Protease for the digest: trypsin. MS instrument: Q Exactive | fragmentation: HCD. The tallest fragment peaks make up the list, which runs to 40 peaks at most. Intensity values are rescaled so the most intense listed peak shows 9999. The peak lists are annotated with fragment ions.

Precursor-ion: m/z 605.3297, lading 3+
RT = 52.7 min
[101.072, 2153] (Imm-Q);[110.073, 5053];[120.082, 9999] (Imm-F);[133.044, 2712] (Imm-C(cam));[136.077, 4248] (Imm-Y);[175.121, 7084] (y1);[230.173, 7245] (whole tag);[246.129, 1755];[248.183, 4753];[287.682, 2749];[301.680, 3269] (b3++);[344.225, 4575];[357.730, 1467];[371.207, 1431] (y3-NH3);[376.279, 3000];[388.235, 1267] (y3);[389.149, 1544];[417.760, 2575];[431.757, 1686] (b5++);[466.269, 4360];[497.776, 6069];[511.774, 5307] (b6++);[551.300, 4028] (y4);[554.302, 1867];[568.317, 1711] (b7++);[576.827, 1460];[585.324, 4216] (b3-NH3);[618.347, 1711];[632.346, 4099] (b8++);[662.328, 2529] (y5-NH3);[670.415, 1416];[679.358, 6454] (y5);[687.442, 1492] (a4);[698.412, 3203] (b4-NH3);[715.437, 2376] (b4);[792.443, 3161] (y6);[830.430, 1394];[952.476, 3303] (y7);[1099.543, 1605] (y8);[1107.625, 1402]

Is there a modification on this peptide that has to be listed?
Reportable modification: yes; a TMT 6/10/11-plex tag on the N-terminus and carbamidomethylation on C6.

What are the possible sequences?
#1 [+229.1629]-RESIFC[+57.0215]IQYNVR [99%]

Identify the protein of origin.
Myosin-4 (Myh4, Q5SX39, Mus musculus), residues 812 to 823; the same sequence is also encoded elsewhere (other genes: 3).